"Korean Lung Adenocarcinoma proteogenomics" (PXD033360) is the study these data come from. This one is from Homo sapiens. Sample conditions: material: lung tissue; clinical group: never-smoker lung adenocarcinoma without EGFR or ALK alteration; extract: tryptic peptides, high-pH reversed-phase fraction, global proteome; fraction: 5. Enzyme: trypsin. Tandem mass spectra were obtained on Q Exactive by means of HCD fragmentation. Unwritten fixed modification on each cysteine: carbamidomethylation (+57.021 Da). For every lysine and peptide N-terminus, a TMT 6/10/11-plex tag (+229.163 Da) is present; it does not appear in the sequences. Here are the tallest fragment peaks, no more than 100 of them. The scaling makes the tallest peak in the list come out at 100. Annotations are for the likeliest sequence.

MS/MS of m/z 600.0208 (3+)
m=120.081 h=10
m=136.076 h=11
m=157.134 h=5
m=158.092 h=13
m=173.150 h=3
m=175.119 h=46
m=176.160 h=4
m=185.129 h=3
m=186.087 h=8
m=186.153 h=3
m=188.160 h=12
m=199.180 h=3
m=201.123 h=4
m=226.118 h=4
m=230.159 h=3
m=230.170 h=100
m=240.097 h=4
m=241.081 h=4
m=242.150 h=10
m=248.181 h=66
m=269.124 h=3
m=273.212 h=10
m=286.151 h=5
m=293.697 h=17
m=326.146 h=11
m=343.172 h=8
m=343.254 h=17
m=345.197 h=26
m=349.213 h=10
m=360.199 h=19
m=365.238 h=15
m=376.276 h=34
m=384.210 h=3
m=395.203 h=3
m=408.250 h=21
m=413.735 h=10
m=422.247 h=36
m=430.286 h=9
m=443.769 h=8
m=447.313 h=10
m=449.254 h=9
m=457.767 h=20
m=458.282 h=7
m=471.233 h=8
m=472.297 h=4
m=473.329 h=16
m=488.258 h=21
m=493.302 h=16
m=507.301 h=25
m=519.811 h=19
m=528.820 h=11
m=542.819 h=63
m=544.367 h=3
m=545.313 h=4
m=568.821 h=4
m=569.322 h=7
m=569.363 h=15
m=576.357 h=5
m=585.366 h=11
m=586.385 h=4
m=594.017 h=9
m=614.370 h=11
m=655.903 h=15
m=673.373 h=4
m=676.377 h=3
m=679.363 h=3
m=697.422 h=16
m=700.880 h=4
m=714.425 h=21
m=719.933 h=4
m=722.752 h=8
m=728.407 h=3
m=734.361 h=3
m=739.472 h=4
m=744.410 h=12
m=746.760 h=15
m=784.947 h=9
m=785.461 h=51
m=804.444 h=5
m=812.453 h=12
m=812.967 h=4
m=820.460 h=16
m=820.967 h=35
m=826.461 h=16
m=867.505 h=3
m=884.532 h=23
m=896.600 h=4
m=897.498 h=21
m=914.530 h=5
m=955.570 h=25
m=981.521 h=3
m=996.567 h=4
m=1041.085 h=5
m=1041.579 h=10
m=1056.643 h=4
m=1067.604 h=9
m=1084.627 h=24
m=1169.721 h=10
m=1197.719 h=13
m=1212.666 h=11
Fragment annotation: whole tag at 230.17, b8++ at 542.82, y7 at 785.46, y1 at 175.12, b5++ at 422.25, y9 at 955.57, b7++ at 507.30, b8 at 1084.63, y8 at 884.53, b6-NH3 at 897.50, y4 at 488.26, y6 at 714.43, b6++ at 457.77, y3 at 360.20, b1 at 343.25, b3++ at 293.70, b5-NH3 at 826.46, b4-NH3 at 697.42, b3-NH3 at 569.36, b10++ at 655.90, y1-NH3 at 158.09, b9 at 1197.72, y11 at 1212.67, b4-NH3++ at 349.21, b5-NH3++ at 413.74, a9 at 1169.72, int(LQ) at 242.15, b6-NH3++ at 449.25, p-H2O+++ at 594.02, b2 at 430.29, b8-NH3 at 1067.60, y3-NH3 at 343.17, y4-NH3 at 471.23, int(QG) at 186.09, y2-NH3 at 286.15, b6 at 914.53, int(AL-CO) at 157.13, a8 at 1056.64, b3 at 586.39, b11++ at 719.93, b7-NH3 at 996.57, y12-NH3++ at 676.38, int(AL) at 185.13, y13++ at 728.41, y8-NH3 at 867.51
Interpretation: LSRQEAVALLQGQR
Conf.: almost certain, 98%
Alternatives: none close
Chemical formula: C74[13C]4H137N24[15N]O23
Share of listed intensity explained: 58%
Observed mass: 1797.041 Da
Residues whose order the peaks leave open: Q4-E5, G12-Q13